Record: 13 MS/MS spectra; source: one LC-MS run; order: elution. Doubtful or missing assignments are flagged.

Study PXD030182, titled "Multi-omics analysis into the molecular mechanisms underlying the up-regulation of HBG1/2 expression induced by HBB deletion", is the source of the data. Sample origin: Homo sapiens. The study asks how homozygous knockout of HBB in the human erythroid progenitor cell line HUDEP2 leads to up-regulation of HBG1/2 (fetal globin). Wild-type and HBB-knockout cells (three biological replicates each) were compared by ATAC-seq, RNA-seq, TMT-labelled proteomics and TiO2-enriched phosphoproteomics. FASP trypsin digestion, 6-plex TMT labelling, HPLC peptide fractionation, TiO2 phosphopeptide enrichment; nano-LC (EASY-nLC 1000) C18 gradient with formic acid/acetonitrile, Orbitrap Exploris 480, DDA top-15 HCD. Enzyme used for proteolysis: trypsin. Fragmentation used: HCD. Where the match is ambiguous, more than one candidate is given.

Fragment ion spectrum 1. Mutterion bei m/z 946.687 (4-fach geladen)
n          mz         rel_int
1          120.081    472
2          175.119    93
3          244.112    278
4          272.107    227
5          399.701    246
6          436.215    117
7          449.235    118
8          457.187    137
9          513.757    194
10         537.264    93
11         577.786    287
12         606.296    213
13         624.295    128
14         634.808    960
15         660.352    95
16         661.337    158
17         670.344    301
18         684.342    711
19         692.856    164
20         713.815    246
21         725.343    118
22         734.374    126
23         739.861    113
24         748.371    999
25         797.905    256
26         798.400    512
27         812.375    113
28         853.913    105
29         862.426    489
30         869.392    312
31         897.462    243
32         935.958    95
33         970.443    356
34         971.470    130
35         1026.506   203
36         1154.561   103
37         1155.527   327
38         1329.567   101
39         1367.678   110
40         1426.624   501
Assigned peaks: {"y1": 175.119, "y4": 436.215, "y5": 537.264, "y6": 624.295, "y7": 725.343, "y8": 812.375, "y9": 869.392, "y10": 970.443, "y12": 1155.527, "y13": 1329.567, "y14": 1426.624, "y14^2": 713.815, "b4": 661.337, "b5": 798.400, "b5^2": 399.701, "b6": 897.462, "b6^2": 449.235, "b7": 1026.506, "b7^2": 513.757, "b8": 1154.561, "b8^2": 577.786, "b9^2": 606.296, "b10^2": 634.808, "b11": 1367.678, "b11^2": 684.342, "b12^2": 748.371, "b13^2": 797.905, "b14^2": 862.426, "b15^2": 935.958, "b12-NH3^2": 739.861, "b14-NH3^2": 853.913, "int PC[+71.0371]-CO": 244.112, "int PC[+71.0371]": 272.107, "int PC[+71.0371]GQ": 457.187, "immonium F": 120.081}
Sequence: [+229.1629]-SEQSHVEQGGVQVEFVGDSEPC[+71.0371]GQTGSTSTSSSR
Probability: 0.90
Next best: none

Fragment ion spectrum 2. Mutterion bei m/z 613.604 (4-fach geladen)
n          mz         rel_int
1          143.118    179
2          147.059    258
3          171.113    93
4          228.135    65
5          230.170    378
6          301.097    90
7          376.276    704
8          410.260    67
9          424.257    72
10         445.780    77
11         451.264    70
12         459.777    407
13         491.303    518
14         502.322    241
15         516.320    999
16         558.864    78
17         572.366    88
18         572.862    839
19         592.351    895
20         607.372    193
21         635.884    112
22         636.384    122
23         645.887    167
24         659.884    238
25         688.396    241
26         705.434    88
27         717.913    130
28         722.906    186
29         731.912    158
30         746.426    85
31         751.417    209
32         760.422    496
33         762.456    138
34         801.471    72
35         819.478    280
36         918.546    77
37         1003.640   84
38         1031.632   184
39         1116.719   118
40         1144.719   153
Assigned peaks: {"y1": 376.276, "y2": 491.303, "y3": 592.351, "y4": 705.434, "y5": 762.456, "y6": 819.478, "b5^2": 424.257, "b6": 918.546, "b6^2": 459.777, "b7": 1031.632, "b7^2": 516.320, "b8": 1144.719, "b8^2": 572.862, "b9^2": 659.884, "b10^2": 688.396, "b11^2": 731.912, "b12^2": 760.422, "y6-H2O": 801.471, "b6-NH3^2": 451.264, "b11-H2O^2": 722.906, "b12-H2O^2": 751.417, "a7": 1003.640, "a8": 1116.719, "int VA-CO": 143.118, "int VA": 171.113, "int QV": 228.135, "intact tag": 230.170}
Sequence: [+229.1629]-HRPQVAIIC[+71.0371]GSGLGGLTDK[+229.1629]
Probability: 0.90
Next best: none

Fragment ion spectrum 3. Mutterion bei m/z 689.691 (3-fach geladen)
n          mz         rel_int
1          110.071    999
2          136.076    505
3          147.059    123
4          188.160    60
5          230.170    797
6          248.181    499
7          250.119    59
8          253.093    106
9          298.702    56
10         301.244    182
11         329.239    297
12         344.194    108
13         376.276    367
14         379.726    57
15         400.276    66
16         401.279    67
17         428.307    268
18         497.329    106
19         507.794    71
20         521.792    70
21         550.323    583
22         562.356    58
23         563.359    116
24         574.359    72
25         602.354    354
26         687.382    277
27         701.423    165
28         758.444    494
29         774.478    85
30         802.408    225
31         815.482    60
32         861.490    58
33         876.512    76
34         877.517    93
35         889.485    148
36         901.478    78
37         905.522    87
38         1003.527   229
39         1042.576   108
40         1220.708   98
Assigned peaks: {"y1": 376.276, "y2": 550.323, "y3": 687.382, "y3^2": 344.194, "y4": 802.408, "y5": 901.478, "b1": 329.239, "b2": 428.307, "b3": 602.354, "b4": 701.423, "b5": 758.444, "b6": 889.485, "b7": 1003.527, "a1": 301.244, "a3": 574.359, "a6": 861.490, "int DH": 253.093, "immonium H": 110.071, "immonium Y": 136.076, "intact tag": 230.170}
Sequence: [+229.1629]-VVC[+71.0371]VGMNYVDHC[+71.0371]K[+229.1629]
Probability: 0.90
Next best: none

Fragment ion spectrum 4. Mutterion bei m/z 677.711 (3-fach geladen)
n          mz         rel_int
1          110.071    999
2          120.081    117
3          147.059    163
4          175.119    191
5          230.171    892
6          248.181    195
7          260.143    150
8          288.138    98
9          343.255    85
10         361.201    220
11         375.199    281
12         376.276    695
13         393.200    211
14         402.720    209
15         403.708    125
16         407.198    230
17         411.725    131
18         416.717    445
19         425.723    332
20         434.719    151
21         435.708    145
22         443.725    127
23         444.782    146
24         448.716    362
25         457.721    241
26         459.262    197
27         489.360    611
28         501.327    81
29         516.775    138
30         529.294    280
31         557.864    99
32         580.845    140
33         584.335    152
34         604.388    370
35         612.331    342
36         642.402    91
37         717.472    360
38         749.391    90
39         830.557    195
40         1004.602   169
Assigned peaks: {"y1": 376.276, "y2": 489.360, "y3": 604.388, "y4": 717.472, "y5": 830.557, "y6": 1004.602, "b3": 529.294, "b5^2": 407.198, "b6^2": 457.721, "b4-CH4SO": 612.331, "b5-CH4SO": 749.391, "b6-H2O^2": 448.716, "int LC[+71.0371]-CO": 260.143, "int LC[+71.0371]": 288.138, "immonium H": 110.071, "intact tag": 230.171}
Sequence: [+229.1629]-QNGM[+15.9949]HTLC[+71.0371]LLDIK[+229.1629]
Probability: 0.90
Next best: none

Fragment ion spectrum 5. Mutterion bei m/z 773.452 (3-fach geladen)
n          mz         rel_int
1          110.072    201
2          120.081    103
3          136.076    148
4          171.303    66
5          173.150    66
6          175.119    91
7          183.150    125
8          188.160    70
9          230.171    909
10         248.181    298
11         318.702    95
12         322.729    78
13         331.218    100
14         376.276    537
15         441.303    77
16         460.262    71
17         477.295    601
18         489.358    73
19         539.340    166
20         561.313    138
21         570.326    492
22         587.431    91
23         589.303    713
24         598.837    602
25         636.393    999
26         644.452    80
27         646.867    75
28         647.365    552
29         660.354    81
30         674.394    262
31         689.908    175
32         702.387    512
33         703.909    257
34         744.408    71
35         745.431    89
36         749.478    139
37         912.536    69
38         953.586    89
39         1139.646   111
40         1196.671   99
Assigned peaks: {"y1": 376.276, "y2": 539.340, "y3": 636.393, "y3^2": 318.702, "y4": 749.478, "y5": 912.536, "b1": 587.431, "b2": 644.452, "b2^2": 322.729, "b5": 953.586, "b5^2": 477.295, "b7": 1139.646, "b7^2": 570.326, "b8": 1196.671, "b8^2": 598.837, "b9^2": 647.365, "b10^2": 703.909, "immonium Y": 136.076, "intact tag": 230.171}
Sequence: [TMT6plex]-K[TMT6plex]GPPDADGPLYLPYK[TMT6plex]
Probability: 0.99
Next best: none
Modifications: a TMT 6/10/11-plex tag on the N-terminus, a TMT 6/10/11-plex tag on K1 and a TMT 6/10/11-plex tag on K15
Matched intensity: 64%
Stretches of unproven order: P3-D5, A6-D7

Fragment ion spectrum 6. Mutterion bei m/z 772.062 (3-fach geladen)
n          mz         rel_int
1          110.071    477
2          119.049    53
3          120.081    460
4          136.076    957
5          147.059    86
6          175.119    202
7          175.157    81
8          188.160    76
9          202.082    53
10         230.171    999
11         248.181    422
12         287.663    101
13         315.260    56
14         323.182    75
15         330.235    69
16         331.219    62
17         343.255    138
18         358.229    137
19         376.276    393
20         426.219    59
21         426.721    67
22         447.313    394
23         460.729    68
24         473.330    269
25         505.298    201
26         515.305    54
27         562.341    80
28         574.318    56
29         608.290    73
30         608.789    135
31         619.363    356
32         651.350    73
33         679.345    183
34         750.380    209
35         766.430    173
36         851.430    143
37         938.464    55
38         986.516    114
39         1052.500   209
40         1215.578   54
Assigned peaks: {"y1": 376.276, "y2": 447.313, "y3": 562.341, "y4": 619.363, "y5": 766.430, "y7": 986.516, "b1": 358.229, "b2": 505.298, "b3": 679.345, "b4": 750.380, "b5": 851.430, "b6": 938.464, "b7": 1052.500, "b8": 1215.578, "a1": 330.235, "a3": 651.350, "int SN": 202.082, "immonium F": 120.081, "immonium Y": 136.076, "intact tag": 230.171}
Sequence: [+229.1629]-QFC[+71.0371]ATSNYLGYFGDAK[+229.1629]
Probability: 0.90
Next best: none

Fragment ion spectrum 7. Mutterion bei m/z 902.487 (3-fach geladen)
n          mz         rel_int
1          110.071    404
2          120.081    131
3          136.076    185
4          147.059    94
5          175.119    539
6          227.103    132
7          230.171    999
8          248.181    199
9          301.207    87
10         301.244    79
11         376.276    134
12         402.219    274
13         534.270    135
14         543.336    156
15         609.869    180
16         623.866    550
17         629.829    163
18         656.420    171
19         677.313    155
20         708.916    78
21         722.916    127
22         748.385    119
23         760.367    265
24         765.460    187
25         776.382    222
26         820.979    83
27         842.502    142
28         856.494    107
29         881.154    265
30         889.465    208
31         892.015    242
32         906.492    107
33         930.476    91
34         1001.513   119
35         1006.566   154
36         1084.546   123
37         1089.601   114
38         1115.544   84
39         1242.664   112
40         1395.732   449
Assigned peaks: {"y1": 175.119, "y4": 534.270, "y6": 760.367, "y8": 930.476, "y9": 1001.513, "b2": 402.219, "b4": 677.313, "b5": 776.382, "b6": 889.465, "b7^2": 623.866, "b9^2": 722.916, "y10-CH4SO": 1084.546, "y13-CH4SO": 1395.732, "y16-NH3^2": 1006.566, "a5": 748.385, "parent-CH4SO^3": 881.154, "intact tag": 230.171}
Sequence: [+229.1629]-GDC[+71.0371]TVLK[+229.1629]PTLM[+15.9949]AAVPEIMDR
Probability: 0.90
Next best: none

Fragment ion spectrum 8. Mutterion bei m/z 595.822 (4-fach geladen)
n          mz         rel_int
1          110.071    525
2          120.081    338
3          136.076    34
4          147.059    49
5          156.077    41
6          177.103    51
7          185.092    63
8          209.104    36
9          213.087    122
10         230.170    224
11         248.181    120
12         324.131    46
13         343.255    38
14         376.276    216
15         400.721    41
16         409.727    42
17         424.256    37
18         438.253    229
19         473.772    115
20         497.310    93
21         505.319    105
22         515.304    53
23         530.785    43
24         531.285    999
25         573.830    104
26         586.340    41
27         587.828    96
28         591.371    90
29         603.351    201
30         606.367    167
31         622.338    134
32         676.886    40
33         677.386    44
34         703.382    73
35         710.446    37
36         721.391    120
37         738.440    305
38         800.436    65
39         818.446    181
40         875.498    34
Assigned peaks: {"y1": 376.276, "y2": 505.319, "y3": 606.367, "y4": 721.391, "y5": 818.446, "y5^2": 409.727, "b1": 343.255, "b3": 591.371, "b4": 738.440, "b5": 875.498, "b5^2": 438.253, "b6^2": 473.772, "b7^2": 531.285, "b8^2": 587.828, "y4-H2O": 703.382, "y5-H2O": 800.436, "y5-H2O^2": 400.721, "a4": 710.446, "int PD-CO": 185.092, "int HA": 209.104, "int PD": 213.087, "int HAD": 324.131, "immonium H": 110.071, "immonium F": 120.081, "intact tag": 230.170}
Sequence: [+229.1629]-LFTFHADIC[+71.0371]TLPDTEK[+229.1629]
Probability: 0.90
Next best: none

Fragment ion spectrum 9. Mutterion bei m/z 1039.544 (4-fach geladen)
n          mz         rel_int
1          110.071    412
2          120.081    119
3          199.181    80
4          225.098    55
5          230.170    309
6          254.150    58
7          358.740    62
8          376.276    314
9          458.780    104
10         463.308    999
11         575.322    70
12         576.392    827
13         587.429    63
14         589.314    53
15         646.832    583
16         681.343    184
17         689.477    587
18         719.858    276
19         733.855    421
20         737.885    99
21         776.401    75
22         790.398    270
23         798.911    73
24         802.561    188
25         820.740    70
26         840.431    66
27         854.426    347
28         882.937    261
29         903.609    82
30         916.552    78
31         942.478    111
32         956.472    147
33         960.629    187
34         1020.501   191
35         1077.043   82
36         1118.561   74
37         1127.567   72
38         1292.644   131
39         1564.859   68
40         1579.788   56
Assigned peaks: {"y1": 376.276, "y2": 463.308, "y3": 576.392, "y4": 689.477, "y5": 802.561, "y6": 903.609, "y7": 960.629, "y15": 1564.859, "b1": 587.429, "b2^2": 358.740, "b4": 916.552, "b4^2": 458.780, "b6^2": 589.314, "b7^2": 646.832, "b8^2": 733.855, "b9": 1579.788, "b9^2": 790.398, "b10^2": 854.426, "b11^2": 882.937, "b12^2": 956.472, "b13^2": 1020.501, "b14^2": 1077.043, "b15^2": 1127.567, "b15-H2O^2": 1118.561, "int HS": 225.098, "immonium H": 110.071, "immonium F": 120.081, "intact tag": 230.170}
Sequence: [+229.1629]-K[+229.1629]EAESC[+71.0371]DC[+71.0371]LQGFQLTHSLGGGTGSGMGTLLISK[+229.1629]
Probability: 0.60
Next best: [+229.1629]-K[+229.1629]EAESC[+71.0371]DC[+71.0371]LQGFQLTHSLGGGTGSGMGTLLLSK[+229.1629], probability 0.30
Mass alone cannot separate the I and L versions.

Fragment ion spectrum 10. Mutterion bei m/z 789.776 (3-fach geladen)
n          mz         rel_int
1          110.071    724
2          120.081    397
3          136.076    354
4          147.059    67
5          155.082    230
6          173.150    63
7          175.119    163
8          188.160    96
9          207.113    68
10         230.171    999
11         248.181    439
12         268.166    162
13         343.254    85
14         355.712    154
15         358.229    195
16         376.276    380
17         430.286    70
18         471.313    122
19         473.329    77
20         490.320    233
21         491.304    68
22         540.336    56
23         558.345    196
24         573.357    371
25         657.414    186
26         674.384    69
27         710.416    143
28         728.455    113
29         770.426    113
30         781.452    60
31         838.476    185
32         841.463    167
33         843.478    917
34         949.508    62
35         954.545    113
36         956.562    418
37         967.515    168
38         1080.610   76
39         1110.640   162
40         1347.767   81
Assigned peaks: {"y1": 376.276, "y2": 490.320, "b1": 358.229, "b2": 471.313, "b3": 558.345, "b4": 657.414, "b5": 728.455, "b6": 843.478, "b7": 956.562, "b9": 1110.640, "y3-CH4SO": 573.357, "y4-CH4SO": 710.416, "y5-CH4SO": 781.452, "y6-CH4SO": 838.476, "y7-CH4SO": 967.515, "y11-CH4SO": 1347.767, "b3-H2O": 540.336, "int PG": 155.082, "int LPG": 268.166, "immonium H": 110.071, "intact tag": 230.171}
Sequence: [TMT6plex]-QISVADLPGLIEGAHM[Oxidation]NK[TMT6plex]
Probability: 0.99
Next best: none
Modifications: a TMT 6/10/11-plex tag on the N-terminus, oxidation on M16 and a TMT 6/10/11-plex tag on K18
Matched intensity: 69%
Stretches of unproven order: P8-G9, L10-M16

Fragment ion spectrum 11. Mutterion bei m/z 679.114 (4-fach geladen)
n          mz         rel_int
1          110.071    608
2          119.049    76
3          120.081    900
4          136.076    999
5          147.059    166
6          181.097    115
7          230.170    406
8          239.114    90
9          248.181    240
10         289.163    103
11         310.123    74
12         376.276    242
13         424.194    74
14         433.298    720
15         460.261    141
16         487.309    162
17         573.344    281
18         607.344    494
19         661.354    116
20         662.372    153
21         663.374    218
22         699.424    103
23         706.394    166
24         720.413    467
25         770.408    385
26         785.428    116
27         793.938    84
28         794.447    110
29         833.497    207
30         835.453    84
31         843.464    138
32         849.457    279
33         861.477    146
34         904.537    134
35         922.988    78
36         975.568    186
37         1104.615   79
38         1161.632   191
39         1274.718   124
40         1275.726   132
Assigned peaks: {"y1": 376.276, "y2": 433.298, "y3": 607.344, "y4": 770.408, "b2": 460.261, "b3": 573.344, "b4": 720.413, "b5": 833.497, "b6": 904.537, "b7": 975.568, "b8": 1104.615, "b9": 1161.632, "b10": 1274.718, "b11^2": 706.394, "b13^2": 785.428, "b14^2": 849.457, "b15^2": 922.988, "int HT": 239.114, "int HTGQ": 424.194, "immonium H": 110.071, "immonium F": 120.081, "immonium Y": 136.076, "intact tag": 230.170, "b10 iso1": 1275.726}
Sequence: [+229.1629]-TELFIAAEGIHTGQFVYC[+71.0371]GK[+229.1629]
Probability: 0.90
Next best: none

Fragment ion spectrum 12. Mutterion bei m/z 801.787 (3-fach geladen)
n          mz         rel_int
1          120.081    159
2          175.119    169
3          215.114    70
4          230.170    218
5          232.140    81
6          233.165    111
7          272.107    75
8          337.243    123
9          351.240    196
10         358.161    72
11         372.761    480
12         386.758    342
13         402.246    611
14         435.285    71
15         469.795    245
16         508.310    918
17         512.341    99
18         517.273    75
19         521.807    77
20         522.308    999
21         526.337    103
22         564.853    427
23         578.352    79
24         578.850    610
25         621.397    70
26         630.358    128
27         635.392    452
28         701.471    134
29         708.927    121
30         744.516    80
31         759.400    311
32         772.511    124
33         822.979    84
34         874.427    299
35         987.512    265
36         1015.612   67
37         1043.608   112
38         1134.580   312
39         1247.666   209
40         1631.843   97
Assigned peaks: {"y1": 175.119, "y2": 232.140, "y4": 402.246, "y5": 517.273, "y6": 630.358, "y7": 759.400, "y8": 874.427, "y9": 987.512, "y10": 1134.580, "y11": 1247.666, "y14": 1631.843, "b2": 701.471, "b2^2": 351.240, "b3": 772.511, "b3^2": 386.758, "b4^2": 435.285, "b5": 1043.608, "b5^2": 522.308, "b6^2": 578.850, "b7^2": 635.392, "b8^2": 708.927, "b10^2": 822.979, "y2-NH3": 215.114, "a3": 744.516, "a5": 1015.612, "int PC[+71.0371]": 272.107, "int IDE": 358.161, "immonium F": 120.081, "intact tag": 230.170}
Sequence: [+229.1629]-K[+229.1629]NAPC[+71.0371]ILFIDEIDAVGR
Probability: 0.90
Next best: none

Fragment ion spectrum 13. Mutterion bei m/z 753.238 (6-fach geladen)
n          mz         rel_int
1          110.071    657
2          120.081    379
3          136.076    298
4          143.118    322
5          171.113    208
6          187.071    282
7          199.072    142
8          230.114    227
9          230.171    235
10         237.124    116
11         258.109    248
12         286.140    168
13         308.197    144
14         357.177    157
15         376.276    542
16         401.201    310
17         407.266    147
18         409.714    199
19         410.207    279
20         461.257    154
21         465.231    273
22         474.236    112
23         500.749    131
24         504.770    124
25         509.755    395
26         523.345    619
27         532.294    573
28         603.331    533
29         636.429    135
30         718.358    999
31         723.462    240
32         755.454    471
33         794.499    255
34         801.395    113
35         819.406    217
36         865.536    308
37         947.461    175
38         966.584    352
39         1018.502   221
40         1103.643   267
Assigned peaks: {"y1": 376.276, "y2": 523.345, "y3": 636.429, "y4": 723.462, "y5": 794.499, "y6": 865.536, "y7": 966.584, "y8": 1103.643, "y12^2": 755.454, "b3": 461.257, "b4": 532.294, "b5": 603.331, "b6": 718.358, "b7": 819.406, "b8": 947.461, "b9": 1018.502, "b7-H2O": 801.395, "int AV-CO": 143.118, "int AV": 171.113, "int AD": 187.071, "int TQ": 230.114, "int AAD": 258.109, "int VAD": 286.140, "int PPL": 308.197, "int ELN": 357.177, "int PPLV": 407.266, "immonium H": 110.071, "immonium F": 120.081, "immonium Y": 136.076, "intact tag": 230.171}
Sequence: [TMT6plex]-SGSAADTQAVADAVTYQLGFHSIELNEPPLVHTAASLFK[TMT6plex]
Probability: 0.90
Next best: none
Modifications: a TMT 6/10/11-plex tag on the N-terminus and a TMT 6/10/11-plex tag on K39
Matched intensity: 82%
Stretches of unproven order: S1-S3, V10-E27, P28-V31